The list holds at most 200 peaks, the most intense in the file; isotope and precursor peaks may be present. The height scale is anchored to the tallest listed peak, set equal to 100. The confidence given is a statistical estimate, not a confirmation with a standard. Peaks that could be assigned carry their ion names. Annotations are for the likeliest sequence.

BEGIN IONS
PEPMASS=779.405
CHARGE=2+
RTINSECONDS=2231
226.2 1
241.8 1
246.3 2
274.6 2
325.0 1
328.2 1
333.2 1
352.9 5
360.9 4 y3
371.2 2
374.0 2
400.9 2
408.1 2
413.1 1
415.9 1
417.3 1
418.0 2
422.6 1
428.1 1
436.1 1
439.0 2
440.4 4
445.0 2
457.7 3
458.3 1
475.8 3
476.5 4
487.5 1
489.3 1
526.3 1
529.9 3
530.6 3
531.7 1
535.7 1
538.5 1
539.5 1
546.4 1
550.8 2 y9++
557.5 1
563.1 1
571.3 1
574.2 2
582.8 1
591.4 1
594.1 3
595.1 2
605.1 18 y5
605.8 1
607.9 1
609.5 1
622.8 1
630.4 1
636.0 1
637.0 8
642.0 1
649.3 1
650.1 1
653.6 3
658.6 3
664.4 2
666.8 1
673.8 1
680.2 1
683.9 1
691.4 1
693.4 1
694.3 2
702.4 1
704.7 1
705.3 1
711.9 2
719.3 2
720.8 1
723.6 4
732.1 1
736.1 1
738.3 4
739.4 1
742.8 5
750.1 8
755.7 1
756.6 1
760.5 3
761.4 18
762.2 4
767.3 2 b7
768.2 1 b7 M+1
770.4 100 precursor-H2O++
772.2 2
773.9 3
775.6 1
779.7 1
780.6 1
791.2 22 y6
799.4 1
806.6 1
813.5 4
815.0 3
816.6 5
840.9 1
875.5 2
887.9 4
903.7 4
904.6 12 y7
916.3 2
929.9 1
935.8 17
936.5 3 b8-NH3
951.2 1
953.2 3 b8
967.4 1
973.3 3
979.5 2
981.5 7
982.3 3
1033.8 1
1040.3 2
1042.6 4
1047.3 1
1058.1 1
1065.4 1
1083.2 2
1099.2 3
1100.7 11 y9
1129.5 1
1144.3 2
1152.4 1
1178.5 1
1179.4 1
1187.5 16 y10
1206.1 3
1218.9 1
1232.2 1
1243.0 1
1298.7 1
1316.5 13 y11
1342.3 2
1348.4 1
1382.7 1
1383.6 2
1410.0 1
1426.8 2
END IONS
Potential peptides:
#1 QIESPVLWEDSVR (0.99)
Chemical formula: C69H108N18O23; Matched intensity: 44%; Bonds covered: 7 of 12; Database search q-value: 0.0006; Protein: Malonyl CoA-acyl carrier protein transacylase (C8U37_10976, A0A2T5IKG3); Precursor neutral mass: 1556.795 Da

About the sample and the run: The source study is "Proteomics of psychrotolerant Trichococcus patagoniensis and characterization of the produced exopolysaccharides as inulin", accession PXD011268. Species of origin: Trichococcus patagoniensis. The sample: strain: DSM 18806T; material: cells; treatment: growth at 0 °C; extract: French press lysate, in-gel tryptic digest; fraction: gel slice c. Enzymatic digestion was performed using trypsin. Tandem mass spectra were obtained on LTQ Orbitrap by means of CID fragmentation. Fragments were measured at unit resolution, so match them within 0.5 m/z.